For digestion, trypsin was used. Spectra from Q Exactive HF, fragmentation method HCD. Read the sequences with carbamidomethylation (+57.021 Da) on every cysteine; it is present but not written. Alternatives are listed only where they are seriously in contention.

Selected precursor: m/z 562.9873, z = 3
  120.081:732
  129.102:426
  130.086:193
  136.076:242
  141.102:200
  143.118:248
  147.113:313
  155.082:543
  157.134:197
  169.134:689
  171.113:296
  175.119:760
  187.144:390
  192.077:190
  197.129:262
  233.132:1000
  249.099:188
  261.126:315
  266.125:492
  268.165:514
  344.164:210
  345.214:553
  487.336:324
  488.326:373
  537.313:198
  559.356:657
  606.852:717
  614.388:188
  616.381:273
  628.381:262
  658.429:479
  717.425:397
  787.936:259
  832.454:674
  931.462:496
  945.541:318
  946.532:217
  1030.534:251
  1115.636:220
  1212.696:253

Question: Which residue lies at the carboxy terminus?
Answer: Lysine (K).

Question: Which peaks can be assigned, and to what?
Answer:
  129.102 y1-H2O+
  130.086 y1-NH3+
  147.113 y1+
  197.129 b2-CH4SO+
  233.132 a2+
  261.126 b2+
  268.165 int(LPG)
  344.164 b3-H2O+
  487.336 y4+
  606.852 y11++
  616.381 y5+
  717.425 y6+
  832.454 y7+
  945.541 y8+
  1115.636 y10+
  1212.696 y11+

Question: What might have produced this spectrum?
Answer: M[Oxidation]ITLPGLLDTEAIRK
How sure: 99%

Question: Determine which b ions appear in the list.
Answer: b2.

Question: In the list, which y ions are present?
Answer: y1, y4, y5, y6, y7, y8, y10 and y11.

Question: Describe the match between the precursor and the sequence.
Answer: The computed m/z is 562.9868; the error is therefore +0.9 ppm.